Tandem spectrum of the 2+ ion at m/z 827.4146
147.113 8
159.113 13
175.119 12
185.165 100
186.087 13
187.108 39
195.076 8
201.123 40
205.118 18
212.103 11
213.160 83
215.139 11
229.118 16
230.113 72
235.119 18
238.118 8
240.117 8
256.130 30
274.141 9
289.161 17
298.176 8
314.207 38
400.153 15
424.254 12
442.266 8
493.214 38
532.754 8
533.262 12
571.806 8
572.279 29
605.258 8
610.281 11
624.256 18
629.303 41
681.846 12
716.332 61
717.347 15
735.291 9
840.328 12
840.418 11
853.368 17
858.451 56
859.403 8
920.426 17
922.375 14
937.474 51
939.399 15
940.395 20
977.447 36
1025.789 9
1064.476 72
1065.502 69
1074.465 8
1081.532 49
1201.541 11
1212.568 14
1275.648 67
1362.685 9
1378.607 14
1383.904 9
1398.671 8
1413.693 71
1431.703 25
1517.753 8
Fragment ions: 205.12 (y2 +VS) | 840.42 (y8) | 937.47 (y9 +P) | 1081.53 (y11 +GS) | 1212.57 (y12 +M) | 213.16 (b2 +VL) | 314.21 (b3 +T) | 442.27 (b4 +Q) | 533.26 (b10^2+) | 1275.65 (b12 +PI) | 1362.69 (b13 +S) | 681.85 (b13^2+) | 187.11 (y2-H2O) | 274.14 (y3-H2O) | 532.75 (y11-NH3^2+) | 424.25 (b4-H2O) | 1431.70 (b14-H2O) | 185.17 (a2) | 201.12 (int IS) | 212.10 (int NP) | 215.14 (int LT) | 230.11 (int TQ) | 235.12 (int PH) | 298.18 (int PIS)
Proposed peptides: {"VLTQMGSPHNPISSVS": "99%"}
Mods: none
Calculated monoisotopic mass: 1652.8192 Da
Mass error: -2.8 ppm
Intensity explained: 46%
Observed mass: 1652.815 Da

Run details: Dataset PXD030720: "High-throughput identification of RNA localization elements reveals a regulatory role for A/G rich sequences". Sampled organism(s): Mus musculus. Sample conditions: material: RNA pull-down eluate from differentiated neuronal cell lysate; extract: desthiobiotinylated RNA affinity purification. Enzymatic digestion was performed using trypsin. The measurements were made on Q Exactive HF. Fragment peaks have been charge-reduced to 1+ wherever their charge could be determined.